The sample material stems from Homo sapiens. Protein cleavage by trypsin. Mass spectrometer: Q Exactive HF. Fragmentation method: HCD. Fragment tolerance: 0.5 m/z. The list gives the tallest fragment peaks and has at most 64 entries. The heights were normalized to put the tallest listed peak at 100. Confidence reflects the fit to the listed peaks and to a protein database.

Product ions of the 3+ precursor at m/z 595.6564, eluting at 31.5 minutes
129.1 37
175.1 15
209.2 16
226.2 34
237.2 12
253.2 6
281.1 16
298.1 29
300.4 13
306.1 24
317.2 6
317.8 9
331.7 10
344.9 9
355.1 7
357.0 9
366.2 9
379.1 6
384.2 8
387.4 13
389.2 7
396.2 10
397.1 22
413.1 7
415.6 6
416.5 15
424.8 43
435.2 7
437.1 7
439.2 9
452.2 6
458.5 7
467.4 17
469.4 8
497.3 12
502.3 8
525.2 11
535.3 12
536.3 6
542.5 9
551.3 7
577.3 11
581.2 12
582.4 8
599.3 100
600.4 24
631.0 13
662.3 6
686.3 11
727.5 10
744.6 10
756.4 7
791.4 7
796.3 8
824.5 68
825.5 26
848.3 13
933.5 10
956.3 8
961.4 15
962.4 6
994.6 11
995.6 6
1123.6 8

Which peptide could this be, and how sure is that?
C[Carbamidomethyl]HVQHEGLPKPLTLR
Confidence: near certain, 99%
Runners-up: nothing close

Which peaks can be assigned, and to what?
599.3 is y(5)+, 824.5 is y(7)+, 424.8 is b(7)++, 298.1 is b(2)+, 825.5 is y(7)+ isotope, 600.4 is y(5)+ isotope, 397.1 is b(3)+, 961.4 is b(8)+, 175.1 is y(1)+, 631.0 is y(11)++, 848.3 is b(7)+, 300.4 is y(5)++, 525.2 is b(4)+, 994.6 is y(9)+, 331.7 is b(5)++, 744.6 is y(13)++, 396.2 is b(6)++ or b(10)+++, 727.5 is y(6)+, 542.5 is y(14)+++, 469.4 is y(8)++, 1123.6 is y(10)+, 502.3 is y(4)+, 413.1 is y(7)++, 389.2 is y(3)+, 791.4 is b(6)+, 662.3 is b(5)+, 995.6 is y(9)+ isotope, 962.4 is b(8)+ isotope, 379.1 is b(3)-H2O+

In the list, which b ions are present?
b2, b3, b4, b5, b6, b7 and b8.

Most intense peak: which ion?
The peak at m/z 599.3 is assigned to y(5)+, which represents the last 5 residues (PLTLR), charge 1+.

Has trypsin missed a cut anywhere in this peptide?
Zero missed sites.

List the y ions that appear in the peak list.
y1, y3, y4, y5, y6, y7, y8, y9, y10, y11, y13 and y14.